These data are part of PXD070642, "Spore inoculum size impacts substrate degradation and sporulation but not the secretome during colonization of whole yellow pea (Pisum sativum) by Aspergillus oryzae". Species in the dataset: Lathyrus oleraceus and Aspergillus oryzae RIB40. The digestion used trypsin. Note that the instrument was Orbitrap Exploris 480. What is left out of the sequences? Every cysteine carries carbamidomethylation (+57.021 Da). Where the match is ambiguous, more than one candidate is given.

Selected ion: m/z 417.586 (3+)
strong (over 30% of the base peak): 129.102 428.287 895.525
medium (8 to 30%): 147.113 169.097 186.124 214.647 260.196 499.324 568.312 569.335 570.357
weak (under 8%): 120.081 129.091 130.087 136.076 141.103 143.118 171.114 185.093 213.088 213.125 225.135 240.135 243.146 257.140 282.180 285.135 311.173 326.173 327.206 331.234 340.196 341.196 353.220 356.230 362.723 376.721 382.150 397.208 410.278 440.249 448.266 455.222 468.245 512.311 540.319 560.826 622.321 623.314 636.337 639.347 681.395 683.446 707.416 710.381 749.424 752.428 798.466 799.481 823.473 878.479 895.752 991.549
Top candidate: LGGKPDLAAPALK
Conf.: high, 99%
Not ruled out: none found
Formula: C57H99N15O16 | Monoisotopic mass: 1249.7394 Da | Bond coverage: 12 of 12 | Organism: Aspergillus oryzae | Observed mass: 1249.736 Da
Ions assigned:
147.113	y1
260.196	y2
331.234	y3
428.287	y4
214.647	y4^2
499.324	y5
570.357	y6
683.446	y7
798.466	y8
895.525	y9
448.266	y9^2
512.311	y10^2
569.335	y12^2
171.114	b2
356.230	b4
568.312	b6
681.395	b7
341.196	b7^2
752.428	b8
376.721	b8^2
823.473	b9
991.549	b11
129.102	y1-H2O
130.087	y1-NH3
410.278	y4-H2O
560.826	y12-NH3^2
143.118	a2
141.103	internal AP-CO
169.097	internal AP
185.093	internal PD-CO
186.124	internal GK
213.088	internal PD
240.135	internal AAP
243.146	internal GGK
282.180	internal PAL
311.173	internal AAPA
326.173	internal PDL
340.196	internal GGKP
353.220	internal LAAP
397.208	internal PDLA
468.245	internal PDLAA